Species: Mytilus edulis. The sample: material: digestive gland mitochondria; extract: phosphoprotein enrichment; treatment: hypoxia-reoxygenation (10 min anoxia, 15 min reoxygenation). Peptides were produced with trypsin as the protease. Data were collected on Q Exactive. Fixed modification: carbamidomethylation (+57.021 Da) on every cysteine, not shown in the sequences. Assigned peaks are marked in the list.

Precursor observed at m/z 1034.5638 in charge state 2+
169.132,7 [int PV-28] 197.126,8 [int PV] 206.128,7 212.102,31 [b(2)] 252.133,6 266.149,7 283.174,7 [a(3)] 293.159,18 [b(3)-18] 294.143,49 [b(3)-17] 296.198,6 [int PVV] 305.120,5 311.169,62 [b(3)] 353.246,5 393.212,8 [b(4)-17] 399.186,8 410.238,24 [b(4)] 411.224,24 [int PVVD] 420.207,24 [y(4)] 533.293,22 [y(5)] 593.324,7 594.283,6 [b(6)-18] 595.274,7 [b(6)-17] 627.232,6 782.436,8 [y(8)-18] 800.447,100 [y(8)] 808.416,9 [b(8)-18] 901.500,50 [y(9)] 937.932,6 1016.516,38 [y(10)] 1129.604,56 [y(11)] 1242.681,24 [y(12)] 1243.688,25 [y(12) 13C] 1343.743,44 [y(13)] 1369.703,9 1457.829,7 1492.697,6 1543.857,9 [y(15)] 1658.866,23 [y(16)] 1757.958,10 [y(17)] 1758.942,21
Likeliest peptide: NPVVDSLTIIDTPGILSGEK (prob. 99%)
PTMs: none | Formula: C91H154N22O32 | Calculated mass: 2067.1100 Da | Intensity explained: 87% | Backbone bonds with an ion: 12 of 19 | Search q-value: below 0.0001 | Protein match: EHD1 (MEDL_68841, A0A8S3VHX9) | Protein's organism: Mytilus edulis | Neutral mass: 2067.113 Da